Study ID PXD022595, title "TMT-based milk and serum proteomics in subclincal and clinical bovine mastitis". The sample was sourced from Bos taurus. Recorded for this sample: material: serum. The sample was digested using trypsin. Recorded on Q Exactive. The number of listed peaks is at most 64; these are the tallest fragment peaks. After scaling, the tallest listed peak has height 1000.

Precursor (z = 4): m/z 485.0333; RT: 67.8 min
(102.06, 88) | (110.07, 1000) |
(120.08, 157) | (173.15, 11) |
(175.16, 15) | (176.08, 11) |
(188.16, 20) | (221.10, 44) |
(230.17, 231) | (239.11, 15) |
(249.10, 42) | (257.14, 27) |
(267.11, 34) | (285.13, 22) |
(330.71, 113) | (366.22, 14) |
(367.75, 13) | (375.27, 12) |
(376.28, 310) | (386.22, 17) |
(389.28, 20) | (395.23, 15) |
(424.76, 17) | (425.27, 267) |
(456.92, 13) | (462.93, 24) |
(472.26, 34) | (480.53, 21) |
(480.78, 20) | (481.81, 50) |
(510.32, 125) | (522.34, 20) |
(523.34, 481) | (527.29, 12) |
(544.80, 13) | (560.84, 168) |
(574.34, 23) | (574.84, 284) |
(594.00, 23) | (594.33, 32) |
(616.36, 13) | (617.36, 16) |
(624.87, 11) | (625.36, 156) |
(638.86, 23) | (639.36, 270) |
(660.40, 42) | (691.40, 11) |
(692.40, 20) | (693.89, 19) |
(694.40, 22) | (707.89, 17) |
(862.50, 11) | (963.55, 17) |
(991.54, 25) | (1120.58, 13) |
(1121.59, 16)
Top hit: [TMT6plex]-FK[TMT6plex]DLGEEHFK[TMT6plex]
Confidence: very strong, 99%
Formula: C82[13C]12H144N17[15N]3O23 | Monoisotopic mass: 1936.1027 Da | Error: +0.7 ppm | Bond coverage: 8 of 9 | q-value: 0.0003 | Source protein: Albumin (ALB, P02769) | Protein positions: 35-44 | Precursor neutral mass: 1936.104 Da
Fragment annotation:
(102.06, 88) (imm. E) | (110.07, 1000) (imm. H) |
(120.08, 157) (imm. F) | (173.15, 11) (unassigned) |
(175.16, 15) (unassigned) | (176.08, 11) (unassigned) |
(188.16, 20) (unassigned) | (221.10, 44) (unassigned) |
(230.17, 231) (whole tag) | (239.11, 15) (int. EH-CO) |
(249.10, 42) (int. EH-H2O) | (257.14, 27) (int. HF-CO) |
(267.11, 34) (int. EH) | (285.13, 22) (int. HF) |
(330.71, 113) (y3++) | (366.22, 14) (unassigned) |
(367.75, 13) (b2++) | (375.27, 12) (unassigned) |
(376.28, 310) (y1) | (386.22, 17) (y4-H2O++) |
(389.28, 20) (unassigned) | (395.23, 15) (y4++) |
(424.76, 17) (unassigned) | (425.27, 267) (b3++) |
(456.92, 13) (unassigned) | (462.93, 24) (unassigned) |
(472.26, 34) (b8+++) | (480.53, 21) (precursor-H2O++++) |
(480.78, 20) (precursor-NH3++++) | (481.81, 50) (b4++) |
(510.32, 125) (b5++) | (522.34, 20) (unassigned) |
(523.34, 481) (y2) | (527.29, 12) (unassigned) |
(544.80, 13) (y7++) | (560.84, 168) (unassigned) |
(574.34, 23) (unassigned) | (574.84, 284) (b6++) |
(594.00, 23) (unassigned) | (594.33, 32) (unassigned) |
(616.36, 13) (unassigned) | (617.36, 16) (unassigned) |
(624.87, 11) (unassigned) | (625.36, 156) (unassigned) |
(638.86, 23) (unassigned) | (639.36, 270) (b7++) |
(660.40, 42) (y3) | (691.40, 11) (unassigned) |
(692.40, 20) (unassigned) | (693.89, 19) (unassigned) |
(694.40, 22) (unassigned) | (707.89, 17) (b8++) |
(862.50, 11) (unassigned) | (963.55, 17) (unassigned) |
(991.54, 25) (unassigned) | (1120.58, 13) (unassigned) |
(1121.59, 16) (unassigned)